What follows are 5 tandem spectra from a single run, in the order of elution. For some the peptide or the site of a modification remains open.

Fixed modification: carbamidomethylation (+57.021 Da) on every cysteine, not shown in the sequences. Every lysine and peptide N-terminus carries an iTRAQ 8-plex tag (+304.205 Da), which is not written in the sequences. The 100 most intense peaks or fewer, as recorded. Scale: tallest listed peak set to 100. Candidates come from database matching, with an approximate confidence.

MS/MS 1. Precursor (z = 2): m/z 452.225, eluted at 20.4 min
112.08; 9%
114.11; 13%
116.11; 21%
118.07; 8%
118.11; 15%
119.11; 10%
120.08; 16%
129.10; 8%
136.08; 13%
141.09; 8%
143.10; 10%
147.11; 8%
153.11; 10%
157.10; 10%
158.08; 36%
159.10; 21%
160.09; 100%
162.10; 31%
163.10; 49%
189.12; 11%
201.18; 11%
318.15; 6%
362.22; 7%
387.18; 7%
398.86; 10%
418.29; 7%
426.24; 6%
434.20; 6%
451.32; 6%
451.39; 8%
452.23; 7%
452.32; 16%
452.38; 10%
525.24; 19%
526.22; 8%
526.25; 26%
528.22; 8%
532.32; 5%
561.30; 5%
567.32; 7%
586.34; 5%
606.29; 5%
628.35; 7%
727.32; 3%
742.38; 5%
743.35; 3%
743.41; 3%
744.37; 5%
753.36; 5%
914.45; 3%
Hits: none found

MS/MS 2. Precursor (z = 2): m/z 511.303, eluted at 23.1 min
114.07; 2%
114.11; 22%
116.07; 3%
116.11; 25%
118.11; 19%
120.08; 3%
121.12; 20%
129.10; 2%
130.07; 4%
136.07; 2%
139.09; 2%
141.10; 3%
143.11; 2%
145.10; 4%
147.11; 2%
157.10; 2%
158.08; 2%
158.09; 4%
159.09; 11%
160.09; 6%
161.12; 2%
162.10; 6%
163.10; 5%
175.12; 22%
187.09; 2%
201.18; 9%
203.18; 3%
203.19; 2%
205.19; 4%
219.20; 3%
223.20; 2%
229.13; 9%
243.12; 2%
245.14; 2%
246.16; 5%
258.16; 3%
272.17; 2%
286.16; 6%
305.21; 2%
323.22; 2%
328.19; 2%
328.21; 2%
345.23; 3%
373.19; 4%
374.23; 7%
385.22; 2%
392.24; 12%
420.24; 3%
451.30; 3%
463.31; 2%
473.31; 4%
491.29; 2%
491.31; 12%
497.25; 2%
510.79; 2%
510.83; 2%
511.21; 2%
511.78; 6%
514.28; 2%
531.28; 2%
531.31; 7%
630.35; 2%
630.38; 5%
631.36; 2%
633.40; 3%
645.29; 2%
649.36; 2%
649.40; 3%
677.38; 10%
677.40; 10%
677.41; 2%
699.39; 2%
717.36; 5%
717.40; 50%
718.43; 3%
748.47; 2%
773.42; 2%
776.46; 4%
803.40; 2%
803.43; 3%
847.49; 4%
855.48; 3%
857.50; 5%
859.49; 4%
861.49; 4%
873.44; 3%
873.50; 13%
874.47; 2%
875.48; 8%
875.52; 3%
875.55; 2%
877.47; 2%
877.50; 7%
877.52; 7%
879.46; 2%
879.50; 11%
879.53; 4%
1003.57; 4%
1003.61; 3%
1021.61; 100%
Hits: unassigned

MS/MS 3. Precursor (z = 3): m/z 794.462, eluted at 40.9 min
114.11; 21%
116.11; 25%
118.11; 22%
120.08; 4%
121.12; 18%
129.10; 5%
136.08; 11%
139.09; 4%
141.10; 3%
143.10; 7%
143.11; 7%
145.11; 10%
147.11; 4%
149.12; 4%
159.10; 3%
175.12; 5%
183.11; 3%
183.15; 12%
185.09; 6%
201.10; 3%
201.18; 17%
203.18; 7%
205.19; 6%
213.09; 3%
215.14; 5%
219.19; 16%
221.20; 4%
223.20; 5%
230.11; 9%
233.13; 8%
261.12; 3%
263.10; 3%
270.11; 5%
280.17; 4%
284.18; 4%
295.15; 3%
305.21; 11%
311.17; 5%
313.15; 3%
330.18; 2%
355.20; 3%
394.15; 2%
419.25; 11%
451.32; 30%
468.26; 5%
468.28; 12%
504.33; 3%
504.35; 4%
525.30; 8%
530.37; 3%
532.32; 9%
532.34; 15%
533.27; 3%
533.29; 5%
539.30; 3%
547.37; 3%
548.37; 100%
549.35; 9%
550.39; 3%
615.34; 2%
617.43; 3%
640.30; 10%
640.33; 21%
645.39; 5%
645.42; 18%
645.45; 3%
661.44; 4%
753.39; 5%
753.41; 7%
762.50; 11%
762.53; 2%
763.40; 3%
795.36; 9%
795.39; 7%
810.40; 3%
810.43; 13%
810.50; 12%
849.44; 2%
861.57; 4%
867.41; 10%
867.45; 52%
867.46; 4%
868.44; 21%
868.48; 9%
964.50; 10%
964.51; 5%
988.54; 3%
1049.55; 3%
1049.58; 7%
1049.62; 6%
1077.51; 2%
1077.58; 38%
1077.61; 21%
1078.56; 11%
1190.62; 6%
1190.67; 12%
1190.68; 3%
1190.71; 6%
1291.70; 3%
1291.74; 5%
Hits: unidentified

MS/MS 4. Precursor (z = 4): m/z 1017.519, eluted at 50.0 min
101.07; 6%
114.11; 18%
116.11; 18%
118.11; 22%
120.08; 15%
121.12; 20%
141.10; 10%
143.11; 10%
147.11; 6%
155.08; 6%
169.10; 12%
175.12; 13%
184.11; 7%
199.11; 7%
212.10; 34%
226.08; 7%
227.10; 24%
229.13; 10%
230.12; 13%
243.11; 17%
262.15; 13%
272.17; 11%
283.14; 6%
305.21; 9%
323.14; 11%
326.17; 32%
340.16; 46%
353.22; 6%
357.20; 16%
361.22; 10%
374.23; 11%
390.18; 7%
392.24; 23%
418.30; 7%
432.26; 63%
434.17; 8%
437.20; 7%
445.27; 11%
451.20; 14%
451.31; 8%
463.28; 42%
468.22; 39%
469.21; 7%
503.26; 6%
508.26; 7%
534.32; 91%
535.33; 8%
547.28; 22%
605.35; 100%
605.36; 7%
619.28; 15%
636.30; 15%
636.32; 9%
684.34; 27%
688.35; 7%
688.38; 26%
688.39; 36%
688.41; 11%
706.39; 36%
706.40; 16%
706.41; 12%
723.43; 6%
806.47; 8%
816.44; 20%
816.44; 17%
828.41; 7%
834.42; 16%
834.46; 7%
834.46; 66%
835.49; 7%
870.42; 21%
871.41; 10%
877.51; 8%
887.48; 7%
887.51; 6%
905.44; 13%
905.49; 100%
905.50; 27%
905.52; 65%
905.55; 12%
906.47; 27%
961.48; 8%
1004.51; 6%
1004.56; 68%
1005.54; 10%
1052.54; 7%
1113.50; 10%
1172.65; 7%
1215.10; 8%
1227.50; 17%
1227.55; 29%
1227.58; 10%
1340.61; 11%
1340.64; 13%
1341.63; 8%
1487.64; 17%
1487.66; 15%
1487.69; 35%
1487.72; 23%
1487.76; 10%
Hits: no reliable match

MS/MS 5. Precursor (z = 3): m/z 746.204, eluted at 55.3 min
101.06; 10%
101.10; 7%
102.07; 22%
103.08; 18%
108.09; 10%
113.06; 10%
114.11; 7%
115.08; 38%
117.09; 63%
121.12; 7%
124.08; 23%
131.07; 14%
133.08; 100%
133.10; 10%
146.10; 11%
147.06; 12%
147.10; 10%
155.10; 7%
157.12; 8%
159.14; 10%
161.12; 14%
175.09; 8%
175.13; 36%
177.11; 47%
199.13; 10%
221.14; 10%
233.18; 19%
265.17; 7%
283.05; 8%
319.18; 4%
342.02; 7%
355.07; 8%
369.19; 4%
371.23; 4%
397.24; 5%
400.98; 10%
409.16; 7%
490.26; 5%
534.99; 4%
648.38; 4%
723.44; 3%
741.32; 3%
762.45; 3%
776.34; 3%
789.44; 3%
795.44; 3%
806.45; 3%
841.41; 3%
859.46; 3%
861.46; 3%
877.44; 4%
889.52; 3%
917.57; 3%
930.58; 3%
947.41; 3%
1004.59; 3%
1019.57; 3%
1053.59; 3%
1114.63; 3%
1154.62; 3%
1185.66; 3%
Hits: no reliable match

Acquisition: Sample from Felis catus. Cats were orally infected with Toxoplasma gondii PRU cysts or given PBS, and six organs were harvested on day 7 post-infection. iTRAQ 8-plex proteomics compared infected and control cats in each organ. The sample: time: 7 days post-infection. Cleavage enzyme: trypsin. The instrument in this experiment was TripleTOF 5600.